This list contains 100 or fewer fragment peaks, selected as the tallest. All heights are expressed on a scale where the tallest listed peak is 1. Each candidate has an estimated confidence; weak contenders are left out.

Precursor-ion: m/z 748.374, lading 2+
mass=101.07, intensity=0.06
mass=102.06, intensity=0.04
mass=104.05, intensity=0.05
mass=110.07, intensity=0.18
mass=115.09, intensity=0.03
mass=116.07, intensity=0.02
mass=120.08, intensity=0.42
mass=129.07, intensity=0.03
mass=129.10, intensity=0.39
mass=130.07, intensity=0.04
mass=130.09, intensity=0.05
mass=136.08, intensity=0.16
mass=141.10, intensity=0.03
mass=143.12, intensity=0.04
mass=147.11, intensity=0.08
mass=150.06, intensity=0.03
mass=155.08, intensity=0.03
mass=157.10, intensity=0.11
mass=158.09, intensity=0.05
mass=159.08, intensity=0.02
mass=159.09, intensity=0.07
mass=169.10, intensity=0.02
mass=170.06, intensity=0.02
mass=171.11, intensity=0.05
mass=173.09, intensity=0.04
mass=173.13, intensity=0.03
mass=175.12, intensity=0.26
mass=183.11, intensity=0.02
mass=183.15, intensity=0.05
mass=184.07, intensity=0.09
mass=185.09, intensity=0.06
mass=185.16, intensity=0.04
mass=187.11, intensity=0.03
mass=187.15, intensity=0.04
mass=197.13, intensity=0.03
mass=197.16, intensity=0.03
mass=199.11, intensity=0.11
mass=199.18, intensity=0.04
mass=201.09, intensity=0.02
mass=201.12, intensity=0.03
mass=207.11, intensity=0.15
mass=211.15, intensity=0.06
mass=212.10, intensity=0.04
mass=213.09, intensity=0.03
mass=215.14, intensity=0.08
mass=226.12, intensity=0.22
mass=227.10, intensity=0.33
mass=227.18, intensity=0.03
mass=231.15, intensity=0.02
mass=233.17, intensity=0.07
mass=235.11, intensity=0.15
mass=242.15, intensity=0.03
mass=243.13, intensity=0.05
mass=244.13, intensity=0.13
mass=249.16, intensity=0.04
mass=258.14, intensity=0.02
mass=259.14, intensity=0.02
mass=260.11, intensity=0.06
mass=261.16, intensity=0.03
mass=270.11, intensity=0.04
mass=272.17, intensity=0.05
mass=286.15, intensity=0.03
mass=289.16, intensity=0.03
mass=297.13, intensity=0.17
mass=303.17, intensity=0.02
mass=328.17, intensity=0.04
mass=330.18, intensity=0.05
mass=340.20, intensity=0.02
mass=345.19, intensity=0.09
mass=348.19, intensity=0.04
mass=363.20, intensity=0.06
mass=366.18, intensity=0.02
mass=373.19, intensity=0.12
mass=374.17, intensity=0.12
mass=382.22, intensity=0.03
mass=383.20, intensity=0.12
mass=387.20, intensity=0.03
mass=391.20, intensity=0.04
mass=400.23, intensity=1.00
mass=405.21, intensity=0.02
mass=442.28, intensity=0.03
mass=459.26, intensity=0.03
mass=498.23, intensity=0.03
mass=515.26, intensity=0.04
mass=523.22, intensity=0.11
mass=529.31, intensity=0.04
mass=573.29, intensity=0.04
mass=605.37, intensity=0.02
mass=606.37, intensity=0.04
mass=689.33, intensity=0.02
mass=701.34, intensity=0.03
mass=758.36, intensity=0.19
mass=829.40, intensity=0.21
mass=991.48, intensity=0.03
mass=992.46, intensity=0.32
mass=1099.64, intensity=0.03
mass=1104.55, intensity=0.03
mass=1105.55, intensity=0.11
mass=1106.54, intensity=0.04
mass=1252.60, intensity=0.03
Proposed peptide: GVSFIYAGWDPQR
Match confidence: 99%
Formula: C70H98N18O19
Backbone bonds with an ion: 11 of 12
Specificity: one end was not made by the enzyme
Residues whose order the peaks leave open: G1-V2
Matched peaks:
400.23  y3
120.08  imm. F
129.10  a2
992.46  y8
175.12  y1
226.12  b3-18
829.40  y7
758.36  y6
136.08  imm. Y
235.11  int SF
207.11  int SF-28
244.13  b3
373.19  b4-18
383.20  y3-17
157.10  b2
1105.55  y9
233.17  int FI-28
159.09  imm. W
185.09  int DP-28
101.07  imm. Q
363.20  a4
158.09  y1-17
330.18  int SFI-18
348.19  int SFI
391.20  b4
515.26  y4
261.16  int FI
701.34  y5
286.15  y2-17
498.23  y4-17
382.22  y3-18
213.09  int DP
129.07  int AG
187.11  int VS
1252.60  y10
169.10  int VS-18
303.17  y2
405.21  int IYAG

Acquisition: This one is from Neurospora crassa. Sample details: strain: FGSC 2489; genotype: wild type; medium: Vogel's salts, pre-grown on 2% sucrose; treatment: cellobiose; dose: 0.5%; time: 2 minute. The protein sample was treated with trypsin for digestion. Instrument | Q Exactive.